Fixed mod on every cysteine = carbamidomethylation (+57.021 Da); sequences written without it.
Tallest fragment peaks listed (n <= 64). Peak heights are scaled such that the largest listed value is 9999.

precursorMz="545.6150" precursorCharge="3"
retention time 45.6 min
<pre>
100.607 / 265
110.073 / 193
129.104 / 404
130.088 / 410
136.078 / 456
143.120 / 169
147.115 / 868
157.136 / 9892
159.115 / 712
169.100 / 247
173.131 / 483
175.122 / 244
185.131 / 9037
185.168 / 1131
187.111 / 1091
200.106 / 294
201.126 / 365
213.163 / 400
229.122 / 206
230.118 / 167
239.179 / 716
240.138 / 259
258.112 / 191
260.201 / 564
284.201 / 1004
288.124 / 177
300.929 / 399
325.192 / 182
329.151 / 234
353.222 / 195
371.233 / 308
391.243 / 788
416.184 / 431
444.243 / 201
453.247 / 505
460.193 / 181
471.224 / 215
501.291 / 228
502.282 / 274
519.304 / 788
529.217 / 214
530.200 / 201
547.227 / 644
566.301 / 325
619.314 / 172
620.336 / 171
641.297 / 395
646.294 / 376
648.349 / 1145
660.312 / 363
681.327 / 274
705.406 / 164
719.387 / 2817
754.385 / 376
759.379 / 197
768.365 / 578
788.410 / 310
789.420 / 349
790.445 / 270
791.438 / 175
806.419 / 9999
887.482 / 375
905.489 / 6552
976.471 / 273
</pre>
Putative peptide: KYDAYILSDEVYR [good]
Modifications: none | Molecular formula: C75H111N17O24 | Theoretical neutral mass: 1633.7988 Da | Mass error: +14.9 ppm | Matched intensity: 4% | Cleavages seen: 6 of 12 | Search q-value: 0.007 | Observed mass: 1633.823 Da | Residues the ladder does not order: K1-Y5, E10-Y12
Ions assigned:
<pre>
100.607 / 265 (?)
110.073 / 193 (?)
129.104 / 404 (?)
130.088 / 410 (?)
136.078 / 456 (imm Y)
143.120 / 169 (?)
147.115 / 868 (?)
157.136 / 9892 (?)
159.115 / 712 (?)
169.100 / 247 (?)
173.131 / 483 (?)
175.122 / 244 (y1)
185.131 / 9037 (?)
185.168 / 1131 (?)
187.111 / 1091 (?)
200.106 / 294 (?)
201.126 / 365 (?)
213.163 / 400 (?)
229.122 / 206 (?)
230.118 / 167 (?)
239.179 / 716 (?)
240.138 / 259 (?)
258.112 / 191 (?)
260.201 / 564 (?)
284.201 / 1004 (?)
288.124 / 177 (?)
300.929 / 399 (?)
325.192 / 182 (?)
329.151 / 234 (?)
353.222 / 195 (?)
371.233 / 308 (?)
391.243 / 788 (?)
416.184 / 431 (?)
444.243 / 201 (?)
453.247 / 505 (?)
460.193 / 181 (?)
471.224 / 215 (?)
501.291 / 228 (?)
502.282 / 274 (?)
519.304 / 788 (?)
529.217 / 214 (?)
530.200 / 201 (?)
547.227 / 644 (?)
566.301 / 325 (y4)
619.314 / 172 (?)
620.336 / 171 (?)
641.297 / 395 (b5)
646.294 / 376 (?)
648.349 / 1145 (?)
660.312 / 363 (?)
681.327 / 274 (y5)
705.406 / 164 (?)
719.387 / 2817 (?)
754.385 / 376 (b6)
759.379 / 197 (?)
768.365 / 578 (y6)
788.410 / 310 (?)
789.420 / 349 (?)
790.445 / 270 (?)
791.438 / 175 (?)
806.419 / 9999 (?)
887.482 / 375 (?)
905.489 / 6552 (?)
976.471 / 273 (?)
</pre>
Likely also present: ALVSAEQMLK (2+, m/z 545.31): y1 147.115, b2 185.131, y2 260.201, b3 284.201, b4 371.233, y3 391.243, y4 519.304, y5 648.349, y6 719.387, y7 806.419, y8 905.489

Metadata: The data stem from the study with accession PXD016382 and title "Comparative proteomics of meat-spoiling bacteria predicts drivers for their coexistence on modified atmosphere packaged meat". Sample details: material: bacterial cells; medium: meat simulation medium; time: exponential growth phase. Digested with trypsin. Which instrument and fragmentation? Q Exactive HF-X and HCD.